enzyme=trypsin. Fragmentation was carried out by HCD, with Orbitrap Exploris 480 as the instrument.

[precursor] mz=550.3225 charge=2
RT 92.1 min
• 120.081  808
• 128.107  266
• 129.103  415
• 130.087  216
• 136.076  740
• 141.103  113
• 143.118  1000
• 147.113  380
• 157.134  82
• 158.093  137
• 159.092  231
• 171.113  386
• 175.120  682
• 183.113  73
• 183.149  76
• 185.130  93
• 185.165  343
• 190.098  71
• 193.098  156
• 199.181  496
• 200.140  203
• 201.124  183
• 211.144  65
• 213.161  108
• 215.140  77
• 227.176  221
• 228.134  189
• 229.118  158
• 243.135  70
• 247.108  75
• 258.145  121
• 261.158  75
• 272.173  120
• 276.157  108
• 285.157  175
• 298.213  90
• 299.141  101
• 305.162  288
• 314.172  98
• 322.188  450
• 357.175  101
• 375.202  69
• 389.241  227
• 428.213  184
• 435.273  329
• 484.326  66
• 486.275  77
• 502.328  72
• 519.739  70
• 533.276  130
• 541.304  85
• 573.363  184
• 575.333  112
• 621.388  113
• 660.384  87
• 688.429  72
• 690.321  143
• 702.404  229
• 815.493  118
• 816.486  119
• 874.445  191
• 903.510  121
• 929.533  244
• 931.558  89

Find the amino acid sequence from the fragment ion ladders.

For the precursor at m/z 550.3225 in charge state 2+, the neutral mass is 1098.630 Da.

Starting from water plus a proton (19.018), the y series reads from the C-terminus:
y1 147.113: +128.095 = K
y2 276.157: +129.044 = E
y3 389.241: +113.084 = L/I
y4 502.328: +113.087 = L/I
y5 573.363: +71.035 = A
y6 702.404: +129.041 = E
y7 815.493: +113.089 = L/I
y8 929.533: +114.040 = N
Going from the last y ion to the whole peptide (MH+): 170.10 = perhaps A + V, or G + L/I (order unknown)

Reading the b ions from the N-terminus, with a proton (1.007) as the start:
b2 171.113: +170.106 = perhaps A + V, or G + L/I (order unknown)
b3 285.157: +114.044 = N

Putting the steps together: (170.106 Da)NLEALLEK. This is not a full sequence. L = Leu or Ile.

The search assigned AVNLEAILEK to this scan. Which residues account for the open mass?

- AV: calculated 170.106, observed 170.106
Whole peptide: calculated 1098.628 Da, measured 1098.630.

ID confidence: 99%
Annotated peaks: 143.118 a2 | 129.103 y1-H2O | 171.113 b2 | 147.113 y1 | 929.533 y8 | 702.404 y6 | 389.241 y3 | 130.087 y1-NH3 | 428.213 internal NLEA | 573.363 y5 | 285.157 b3 | 258.145 y2-H2O | 815.493 y7 | 276.157 y2 | 314.172 internal LEA | 298.213 internal AIL | 502.328 y4